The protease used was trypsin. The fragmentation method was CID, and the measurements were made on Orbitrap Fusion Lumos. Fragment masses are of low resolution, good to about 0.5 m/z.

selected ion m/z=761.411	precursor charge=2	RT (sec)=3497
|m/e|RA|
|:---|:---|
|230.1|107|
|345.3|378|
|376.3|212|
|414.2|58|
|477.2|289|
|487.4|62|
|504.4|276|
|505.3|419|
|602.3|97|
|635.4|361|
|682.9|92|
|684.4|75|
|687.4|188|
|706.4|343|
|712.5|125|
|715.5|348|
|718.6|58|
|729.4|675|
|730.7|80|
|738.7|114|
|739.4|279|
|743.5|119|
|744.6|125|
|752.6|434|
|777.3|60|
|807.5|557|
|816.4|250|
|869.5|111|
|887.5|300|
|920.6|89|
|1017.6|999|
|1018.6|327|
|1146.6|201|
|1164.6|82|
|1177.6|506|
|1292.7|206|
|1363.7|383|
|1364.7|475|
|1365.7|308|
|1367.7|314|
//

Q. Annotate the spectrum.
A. 376.3 -> y_1; 504.4 -> y_2; 635.4 -> y_3; 706.4 -> y_4; 807.5 -> y_5; 920.6 -> y_6; 1017.6 -> y_7; 1177.6 -> y_8; 345.3 -> b_1; 505.3 -> b_2; 602.3 -> b_3; 715.5 -> b_4; 816.4 -> b_5; 887.5 -> b_6; 1146.6 -> b_8; 869.5 -> b_6-H2O; 477.2 -> a_2; 687.4 -> a_4; 752.6 -> parent-H2O++

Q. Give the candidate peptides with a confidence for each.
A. (+229.16)-DC(+57.02)PITAMQK(+229.16) (firm)

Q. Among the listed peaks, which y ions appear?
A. y1, y2, y3, y4, y5, y6, y7 and y8.

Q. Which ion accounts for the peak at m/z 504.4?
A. The ion y_2 accounts for m/z 504.4: the last 2 residues (QK), charge 1+.

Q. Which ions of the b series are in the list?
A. b1, b2, b3, b4, b5, b6 and b8.

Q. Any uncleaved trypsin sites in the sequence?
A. It has none.